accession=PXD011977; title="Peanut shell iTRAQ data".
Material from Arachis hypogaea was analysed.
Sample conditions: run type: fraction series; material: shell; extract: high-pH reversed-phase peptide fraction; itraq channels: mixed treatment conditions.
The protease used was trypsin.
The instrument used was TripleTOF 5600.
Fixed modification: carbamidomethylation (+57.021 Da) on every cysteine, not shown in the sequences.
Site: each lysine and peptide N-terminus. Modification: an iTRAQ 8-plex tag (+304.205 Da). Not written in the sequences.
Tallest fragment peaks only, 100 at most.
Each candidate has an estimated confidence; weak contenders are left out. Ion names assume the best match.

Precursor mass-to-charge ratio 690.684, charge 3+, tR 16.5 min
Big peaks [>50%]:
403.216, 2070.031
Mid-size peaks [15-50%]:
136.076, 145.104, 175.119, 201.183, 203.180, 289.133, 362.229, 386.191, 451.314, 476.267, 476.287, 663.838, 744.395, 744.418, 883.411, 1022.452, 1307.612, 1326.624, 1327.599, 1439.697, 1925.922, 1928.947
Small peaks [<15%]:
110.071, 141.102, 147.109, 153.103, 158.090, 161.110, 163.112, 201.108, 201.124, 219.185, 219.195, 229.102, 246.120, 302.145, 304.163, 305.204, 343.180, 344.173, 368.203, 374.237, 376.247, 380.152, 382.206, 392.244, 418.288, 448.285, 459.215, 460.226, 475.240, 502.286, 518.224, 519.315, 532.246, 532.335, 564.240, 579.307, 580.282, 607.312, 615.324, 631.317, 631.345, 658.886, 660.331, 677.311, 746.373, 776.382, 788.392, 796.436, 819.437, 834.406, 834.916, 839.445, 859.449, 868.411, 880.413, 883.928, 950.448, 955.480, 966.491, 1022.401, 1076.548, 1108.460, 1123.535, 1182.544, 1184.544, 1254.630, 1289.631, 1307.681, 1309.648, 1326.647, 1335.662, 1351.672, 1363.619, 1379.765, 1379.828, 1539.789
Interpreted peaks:
175.119: y1 +R
403.216: y3 +PM
532.246: y4 +E
631.317: y5 +V
744.418: y6 +L
859.449: y7 +D
1123.535: y9 +TY
1307.612: y11 +PS
362.229: b1 +G
476.267: b2 +N
607.312: b3 +M
382.206: b4++ +R
1326.647: b9
1439.697: b10 +L
834.406: b12++ +VE
158.090: y1-NH3
289.133: y2-NH3
386.191: y3-NH3
1289.631: y11-H2O
746.373: b4-NH3
448.285: a2
579.307: a3
2070.031: precursor
677.311: int(PSTYDL)
136.076: Imm-Y
834.916: b12++ isotope
Top hit: GNMRPSTYDLVEPMR - secure, 99%
Theoretical neutral mass: 2069.0341 Da; Explained intensity: 40%; Bonds covered: 11 of 14; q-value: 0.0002; Measured neutral mass: 2069.030 Da